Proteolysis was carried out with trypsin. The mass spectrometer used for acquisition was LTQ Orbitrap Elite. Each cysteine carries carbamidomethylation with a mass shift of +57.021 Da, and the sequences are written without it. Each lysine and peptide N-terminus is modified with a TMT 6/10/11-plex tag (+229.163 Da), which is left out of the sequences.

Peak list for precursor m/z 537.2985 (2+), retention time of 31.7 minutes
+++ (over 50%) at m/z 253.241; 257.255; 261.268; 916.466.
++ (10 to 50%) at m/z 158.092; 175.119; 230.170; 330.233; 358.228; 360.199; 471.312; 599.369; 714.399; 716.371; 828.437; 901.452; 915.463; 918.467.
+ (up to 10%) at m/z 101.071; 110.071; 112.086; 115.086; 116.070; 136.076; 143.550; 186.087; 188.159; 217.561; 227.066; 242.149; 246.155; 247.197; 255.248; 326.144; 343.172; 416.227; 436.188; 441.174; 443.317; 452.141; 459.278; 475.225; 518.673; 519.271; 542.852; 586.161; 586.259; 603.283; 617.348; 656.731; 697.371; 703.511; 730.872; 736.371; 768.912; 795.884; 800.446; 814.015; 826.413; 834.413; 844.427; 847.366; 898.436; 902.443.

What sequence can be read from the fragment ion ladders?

With m/z 537.2985 and charge 2+, the precursor has a neutral mass of 1072.582 Da.

y fragments, read from the C-terminus, starting with one water and one proton (19.018):
y1 175.119: +156.101 = R
y2 246.155: +71.036 = A
y3 360.199: +114.044 = N
y4 475.225: +115.026 = D
y5 603.283: +128.058 = Q
y6 716.371: +113.088 = L/I
Beyond the last y ion, up to the whole peptide (MH+): 357.22 = Q with the terminal +229.16

b ladder from the N-terminus, baseline proton = 1.007:
b1 358.228: +357.221 = Q with the terminal +229.16
b2 471.312: +113.084 = L/I
b3 599.369: +128.057 = Q
b4 714.399: +115.030 = D
b5 828.437: +114.038 = N
From the last b ion to the whole peptide (MH+, less water): 227.14 = a gap that could be A + R, or L/I + N, or Q + V

The peptide that matches is QLQDNAR, with a calculated mass of 1072.583 Da. Note that the steps do not separate L from I.

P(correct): 0.99
Explained peaks: 101.071: imm Q, 112.086: imm R-17, 158.092: y1-17, 175.119: y1, 230.170: intact tag, 246.155: y2, 330.233: a1, 343.172: y3-17, 358.228: b1, 360.199: y3, 443.317: a2, 471.312: b2, 475.225: y4, 586.259: y5-17, 599.369: b3, 603.283: y5, 697.371: b4-17, 714.399: b4, 716.371: y6, 800.446: a5, 828.437: b5